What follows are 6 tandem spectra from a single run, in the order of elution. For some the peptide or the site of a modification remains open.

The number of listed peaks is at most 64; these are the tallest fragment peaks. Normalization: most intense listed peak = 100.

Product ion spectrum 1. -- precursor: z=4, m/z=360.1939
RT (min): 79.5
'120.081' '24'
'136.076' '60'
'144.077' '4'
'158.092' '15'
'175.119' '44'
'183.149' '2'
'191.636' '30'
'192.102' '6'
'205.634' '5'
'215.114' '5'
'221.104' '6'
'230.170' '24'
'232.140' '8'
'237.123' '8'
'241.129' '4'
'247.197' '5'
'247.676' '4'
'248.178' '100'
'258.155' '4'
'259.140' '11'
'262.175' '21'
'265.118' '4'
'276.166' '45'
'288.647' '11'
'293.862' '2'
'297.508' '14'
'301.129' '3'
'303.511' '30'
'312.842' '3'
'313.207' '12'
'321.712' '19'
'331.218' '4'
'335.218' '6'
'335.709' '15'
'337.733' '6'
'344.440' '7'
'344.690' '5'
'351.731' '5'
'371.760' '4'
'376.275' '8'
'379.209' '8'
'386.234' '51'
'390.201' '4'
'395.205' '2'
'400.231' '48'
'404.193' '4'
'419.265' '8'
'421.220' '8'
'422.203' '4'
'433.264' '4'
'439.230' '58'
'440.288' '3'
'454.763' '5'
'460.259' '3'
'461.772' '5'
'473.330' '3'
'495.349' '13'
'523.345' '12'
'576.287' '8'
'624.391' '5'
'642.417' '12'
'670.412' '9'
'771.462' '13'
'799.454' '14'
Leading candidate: none found

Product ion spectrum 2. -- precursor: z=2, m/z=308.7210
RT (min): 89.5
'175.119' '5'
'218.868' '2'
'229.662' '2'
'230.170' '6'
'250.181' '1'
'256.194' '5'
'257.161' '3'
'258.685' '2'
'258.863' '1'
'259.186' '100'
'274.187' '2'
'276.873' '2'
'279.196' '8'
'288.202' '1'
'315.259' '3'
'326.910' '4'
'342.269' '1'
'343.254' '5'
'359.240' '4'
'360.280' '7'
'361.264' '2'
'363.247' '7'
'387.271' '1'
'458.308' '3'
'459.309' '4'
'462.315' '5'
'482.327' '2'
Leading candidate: unidentified

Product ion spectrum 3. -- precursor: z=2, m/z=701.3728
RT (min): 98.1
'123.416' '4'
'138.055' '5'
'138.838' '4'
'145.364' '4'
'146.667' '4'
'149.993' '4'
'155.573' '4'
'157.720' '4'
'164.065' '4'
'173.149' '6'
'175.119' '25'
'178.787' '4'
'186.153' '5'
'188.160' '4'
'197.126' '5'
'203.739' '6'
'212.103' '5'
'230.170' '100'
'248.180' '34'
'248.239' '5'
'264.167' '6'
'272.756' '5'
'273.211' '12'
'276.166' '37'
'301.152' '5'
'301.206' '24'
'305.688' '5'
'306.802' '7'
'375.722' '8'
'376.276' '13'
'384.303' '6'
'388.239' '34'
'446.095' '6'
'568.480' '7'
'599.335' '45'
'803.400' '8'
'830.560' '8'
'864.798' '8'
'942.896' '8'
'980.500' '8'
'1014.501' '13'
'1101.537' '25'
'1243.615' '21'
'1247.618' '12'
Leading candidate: (tmt)-ASPNPVAMETR, 0.60 / something unlisted, 0.40
What each peak is: 175.119: y1; 212.103: int PN; 230.170: tag ion; 273.211: a1; 276.166: y2; 301.206: b1; 388.239: b2; 599.335: b4; 803.400: y7; 980.500: b8-NH3; 1014.501: y9; 1101.537: y10

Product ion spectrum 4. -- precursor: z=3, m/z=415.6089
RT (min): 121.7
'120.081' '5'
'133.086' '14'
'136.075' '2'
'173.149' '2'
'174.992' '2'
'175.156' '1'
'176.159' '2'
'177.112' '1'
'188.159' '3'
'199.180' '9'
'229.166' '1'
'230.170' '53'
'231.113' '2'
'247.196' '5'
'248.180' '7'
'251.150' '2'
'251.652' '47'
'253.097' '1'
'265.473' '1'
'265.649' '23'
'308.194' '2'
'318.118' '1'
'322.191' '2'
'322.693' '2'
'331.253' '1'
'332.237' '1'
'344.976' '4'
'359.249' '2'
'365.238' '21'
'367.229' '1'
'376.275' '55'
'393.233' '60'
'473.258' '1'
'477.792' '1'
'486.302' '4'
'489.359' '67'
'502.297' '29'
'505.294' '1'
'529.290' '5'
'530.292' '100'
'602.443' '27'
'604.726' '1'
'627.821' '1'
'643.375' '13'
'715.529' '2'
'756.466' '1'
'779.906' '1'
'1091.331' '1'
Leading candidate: (tmt)-GRAELLK(tmt), 0.25 / something unlisted, 0.75
What each peak is: 230.170: tag ion; 322.191: b4(2+); 359.249: y1-NH3; 376.275: y1; 489.359: y2; 602.443: y3; 643.375: b4; 756.466: b5

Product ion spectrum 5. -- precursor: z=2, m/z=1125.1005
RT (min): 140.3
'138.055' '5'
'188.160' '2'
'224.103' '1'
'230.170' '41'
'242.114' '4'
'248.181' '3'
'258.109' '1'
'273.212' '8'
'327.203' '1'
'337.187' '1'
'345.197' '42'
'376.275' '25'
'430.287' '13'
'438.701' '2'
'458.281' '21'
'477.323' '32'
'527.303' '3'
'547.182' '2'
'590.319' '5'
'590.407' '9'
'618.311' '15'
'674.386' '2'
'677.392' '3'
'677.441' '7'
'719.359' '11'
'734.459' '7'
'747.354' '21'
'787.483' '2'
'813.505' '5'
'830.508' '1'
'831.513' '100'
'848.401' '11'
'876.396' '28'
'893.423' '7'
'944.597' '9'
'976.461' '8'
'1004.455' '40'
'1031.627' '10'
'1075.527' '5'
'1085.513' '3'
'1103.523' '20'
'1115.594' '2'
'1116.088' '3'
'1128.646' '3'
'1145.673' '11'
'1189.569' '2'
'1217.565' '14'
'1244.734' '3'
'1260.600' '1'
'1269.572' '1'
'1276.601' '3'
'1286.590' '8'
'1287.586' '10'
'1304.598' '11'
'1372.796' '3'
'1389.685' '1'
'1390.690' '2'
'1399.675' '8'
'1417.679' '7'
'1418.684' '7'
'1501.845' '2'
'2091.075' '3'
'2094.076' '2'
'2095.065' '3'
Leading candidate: not identified

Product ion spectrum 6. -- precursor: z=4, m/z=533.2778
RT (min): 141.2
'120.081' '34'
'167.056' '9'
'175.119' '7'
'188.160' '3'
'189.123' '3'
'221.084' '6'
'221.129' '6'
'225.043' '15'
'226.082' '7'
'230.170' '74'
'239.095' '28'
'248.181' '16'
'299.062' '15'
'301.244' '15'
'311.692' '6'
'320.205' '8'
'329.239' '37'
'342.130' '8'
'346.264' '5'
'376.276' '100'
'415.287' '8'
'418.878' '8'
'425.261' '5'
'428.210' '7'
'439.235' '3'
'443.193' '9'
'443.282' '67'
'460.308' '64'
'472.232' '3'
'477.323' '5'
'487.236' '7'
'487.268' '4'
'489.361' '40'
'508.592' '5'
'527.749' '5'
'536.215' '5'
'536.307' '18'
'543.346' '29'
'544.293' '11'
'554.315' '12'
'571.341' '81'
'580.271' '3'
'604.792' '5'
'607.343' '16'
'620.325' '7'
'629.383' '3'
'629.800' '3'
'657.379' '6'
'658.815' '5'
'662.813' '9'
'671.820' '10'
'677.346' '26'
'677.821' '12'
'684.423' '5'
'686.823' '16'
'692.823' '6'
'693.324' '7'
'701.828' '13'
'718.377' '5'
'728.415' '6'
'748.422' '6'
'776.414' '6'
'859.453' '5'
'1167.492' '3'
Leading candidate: not identified

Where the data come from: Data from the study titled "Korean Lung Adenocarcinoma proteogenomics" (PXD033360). Organism: Homo sapiens. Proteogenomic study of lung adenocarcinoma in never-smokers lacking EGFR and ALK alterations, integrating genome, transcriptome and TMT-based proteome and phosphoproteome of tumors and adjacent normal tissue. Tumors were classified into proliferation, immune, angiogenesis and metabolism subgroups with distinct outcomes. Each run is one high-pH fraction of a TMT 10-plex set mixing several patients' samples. Recorded for this sample: material: lung tissue; clinical group: never-smoker lung adenocarcinoma without EGFR or ALK alteration; extract: tryptic peptides, high-pH reversed-phase fraction, global proteome; fraction: 5. The proteins had been digested by trypsin. Instrument and fragmentation method: Q Exactive, HCD.